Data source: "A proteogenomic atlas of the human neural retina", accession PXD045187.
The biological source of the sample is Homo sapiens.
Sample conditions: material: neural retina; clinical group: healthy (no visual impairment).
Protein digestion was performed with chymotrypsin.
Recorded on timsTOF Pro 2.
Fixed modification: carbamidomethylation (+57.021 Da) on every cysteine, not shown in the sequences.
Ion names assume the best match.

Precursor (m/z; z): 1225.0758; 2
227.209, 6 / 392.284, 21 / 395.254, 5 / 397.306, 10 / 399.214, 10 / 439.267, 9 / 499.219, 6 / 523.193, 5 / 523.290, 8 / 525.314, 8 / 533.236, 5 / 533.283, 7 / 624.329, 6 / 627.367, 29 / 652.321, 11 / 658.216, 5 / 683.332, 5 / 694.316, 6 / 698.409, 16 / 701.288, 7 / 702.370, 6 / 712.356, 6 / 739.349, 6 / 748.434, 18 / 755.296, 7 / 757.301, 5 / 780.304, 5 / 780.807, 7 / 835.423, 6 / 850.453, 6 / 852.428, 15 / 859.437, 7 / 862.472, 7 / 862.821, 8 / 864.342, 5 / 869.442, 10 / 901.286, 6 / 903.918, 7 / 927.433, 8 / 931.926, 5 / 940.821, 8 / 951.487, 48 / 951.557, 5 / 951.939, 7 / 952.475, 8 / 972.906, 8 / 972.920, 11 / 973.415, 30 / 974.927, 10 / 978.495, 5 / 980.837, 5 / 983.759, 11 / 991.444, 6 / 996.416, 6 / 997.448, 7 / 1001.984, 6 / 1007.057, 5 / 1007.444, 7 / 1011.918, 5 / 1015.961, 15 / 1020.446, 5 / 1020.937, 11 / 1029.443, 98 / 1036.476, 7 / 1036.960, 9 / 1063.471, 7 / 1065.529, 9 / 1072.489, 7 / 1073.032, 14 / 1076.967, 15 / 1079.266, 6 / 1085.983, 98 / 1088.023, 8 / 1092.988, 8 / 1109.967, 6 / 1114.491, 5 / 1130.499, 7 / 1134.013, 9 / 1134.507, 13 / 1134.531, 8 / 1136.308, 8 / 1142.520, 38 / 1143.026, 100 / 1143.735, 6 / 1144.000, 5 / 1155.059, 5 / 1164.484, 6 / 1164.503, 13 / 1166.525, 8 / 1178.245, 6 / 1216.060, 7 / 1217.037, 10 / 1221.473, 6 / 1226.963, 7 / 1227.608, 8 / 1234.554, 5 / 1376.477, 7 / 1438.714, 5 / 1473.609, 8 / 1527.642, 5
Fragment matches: 748.434 (y7), 862.472 (y8), 652.321 (b6), 739.349 (b7), 852.428 (b8), 951.487 (b9), 1065.529 (b10), 972.920 (b18 2+), 1029.443 (b19 2+), 1085.983 (b20 2+), 1142.520 (b21 2+), 835.423 (b8-NH3), 1020.446 (b19-H2O 2+), 1020.937 (b19-NH3 2+), 1076.967 (b20-H2O 2+), 1134.013 (b21-NH3 2+), 1216.060 (precursor-H2O 2+), 952.475 (b9 13C), 1134.507 (b21-NH3 2+ 13C), 1134.531 (b21-NH3 2+ 13C), 1143.026 (b21 2+ 13C)
Top hit: AHTNVESLVNEYDDNGEGIILF
Assignment confidence: confident, 99%
Competing matches: none in contention
Mass error: -3.0 ppm
Bond coverage: 11 of 21
Precursor neutral mass: 2448.137 Da
Order not fixed by the main ion series: A1-E6, E11-D14, G16-G18